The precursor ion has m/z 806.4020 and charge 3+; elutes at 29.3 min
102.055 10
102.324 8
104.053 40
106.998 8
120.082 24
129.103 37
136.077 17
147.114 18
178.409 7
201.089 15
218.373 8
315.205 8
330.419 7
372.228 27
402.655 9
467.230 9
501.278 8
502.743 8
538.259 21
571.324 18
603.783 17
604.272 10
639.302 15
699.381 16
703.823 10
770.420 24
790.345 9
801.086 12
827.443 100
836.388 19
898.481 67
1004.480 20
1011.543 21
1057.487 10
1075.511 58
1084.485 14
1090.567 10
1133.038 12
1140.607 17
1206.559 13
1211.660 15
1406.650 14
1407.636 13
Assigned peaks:
147.11  y1
315.21  y3
372.23  y4
571.32  y6
699.38  y7
770.42  y8
827.44  y9
898.48  y10
1140.61  y12
1211.66  y13
836.39  b9
1004.48  b11
1075.51  b12
1206.56  b13
1406.65  b15
129.10  y1-H2O
1057.49  b12-H2O
201.09  int AE
102.06  immonium E
104.05  immonium M
136.08  immonium Y
Peptide: LTAGYASGDPAAMAELAGAQAQGPAK
Match probability: 0.99
Precursor error: +6.2 ppm; Intensity explained: 68%; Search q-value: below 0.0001; Protein match: Tetratricopeptide repeat protein (C3Y92_16260, A0A4P6HR59); Position in protein: 168-193; Neutral mass: 2416.184 Da; Stretches of unproven order: L1-D9, P10-A11, A21-Q22, P24-A25

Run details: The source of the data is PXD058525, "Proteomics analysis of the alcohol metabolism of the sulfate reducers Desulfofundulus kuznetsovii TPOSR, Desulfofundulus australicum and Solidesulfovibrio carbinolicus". Label-free proteomics of sulfate-reducing bacteria grown on different alcohols as electron donors, with lactate as a non-alcohol control, to identify the alcohol dehydrogenases and aldehyde oxidoreductases used. Desulfofundulus kuznetsovii TPOSR was grown on methanol, ethanol, propanediols, butanol, pentanol and heptanol, with and without cobalt and vitamin B12. Desulfofundulus australicum and Solidesulfovibrio carbinolicus were grown on methanol, ethanol and lactate, in biological triplicates. Sample details: material: cells; genotype: wild type; treatment: electron donor: ethanol; dose: 20 mM; medium: sulfate basal medium with cobalt and vitamin B12; time: mid-exponential phase. The proteins were cleaved with trypsin. Recorded with HCD fragmentation (instrument: Orbitrap Exploris 480).